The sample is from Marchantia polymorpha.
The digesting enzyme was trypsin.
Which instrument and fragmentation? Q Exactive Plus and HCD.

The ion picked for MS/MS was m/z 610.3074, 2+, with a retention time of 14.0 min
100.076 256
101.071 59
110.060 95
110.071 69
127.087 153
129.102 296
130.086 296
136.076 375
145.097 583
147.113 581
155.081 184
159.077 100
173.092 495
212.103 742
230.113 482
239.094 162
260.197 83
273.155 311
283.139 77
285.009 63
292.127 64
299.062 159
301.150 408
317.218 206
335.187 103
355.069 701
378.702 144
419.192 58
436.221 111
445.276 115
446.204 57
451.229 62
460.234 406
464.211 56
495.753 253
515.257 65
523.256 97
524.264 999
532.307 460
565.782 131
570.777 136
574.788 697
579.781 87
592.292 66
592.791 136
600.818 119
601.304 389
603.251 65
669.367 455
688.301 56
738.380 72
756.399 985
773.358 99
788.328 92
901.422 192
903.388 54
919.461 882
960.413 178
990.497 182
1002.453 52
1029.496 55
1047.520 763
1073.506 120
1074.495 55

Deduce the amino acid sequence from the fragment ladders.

Neutral precursor mass: 1218.600 Da, from m/z 610.3074 at charge 2+.

y series, reading in from the C-terminus, initial value water plus a proton (19.018):
y1 147.113: +128.095 = K
y2 260.197: +113.084 = L/I
y3 317.218: +57.021 = G
y4 445.276: +128.058 = Q
y5 532.307: +87.031 = S
y6 669.367: +137.060 = H
y7 756.399: +87.032 = S
y8 919.461: +163.062 = Y
y9 990.497: +71.036 = A
y10 1047.520: +57.023 = G
End of the y ladder to MH+: 172.09 = a gap consistent with A + T

Series: b; read from: N-terminus; start: a proton (1.007):
b2 173.092: +172.085 = a gap consistent with A + T
b3 230.113: +57.021 = G
b4 301.150: +71.037 = A
b5 464.211: +163.061 = Y
b7 688.301: +224.090 = a gap consistent with H + S
b9 903.388: +215.087 = a gap consistent with N + T, or Q + S
b10 960.413: +57.025 = G
b11 1073.506: +113.093 = L/I
Whole peptide (MH+, less water) minus the last b ion: 128.09 = K

These steps get as far as (172.085 Da)GAYSHSQGLK, leaving the gaps open. I and L are not distinguished.

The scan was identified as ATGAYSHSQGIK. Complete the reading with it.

172.085 = AT (calculated 172.085)
Whole peptide: calculated 1218.599 Da, measured 1218.600.

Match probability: 99%
Peak assignments:
ion	m/z
y1	147.113
y2	260.197
y3	317.218
y4	445.276
y5	532.307
y6	669.367
y6++	335.187
y7	756.399
y7++	378.702
y8	919.461
y8++	460.234
y9	990.497
y9++	495.753
y10	1047.520
y10++	524.264
y11++	574.788
b2	173.092
b3	230.113
b4	301.150
b5	464.211
b7	688.301
b9	903.388
b10	960.413
b11	1073.506
y1-H2O	129.102
y1-NH3	130.086
y8-H2O++	451.229
y10-H2O++	515.257
y11-H2O++	565.782
b2-H2O	155.081
b3-H2O	212.103
b4-H2O	283.139
b5-H2O	446.204
a2	145.097
a4	273.155
a5	436.221
prec-H2O++	601.304
int. TG	159.077
int. GAY	292.127
Imm-Q	101.071
Imm-H	110.071
Imm-Y	136.076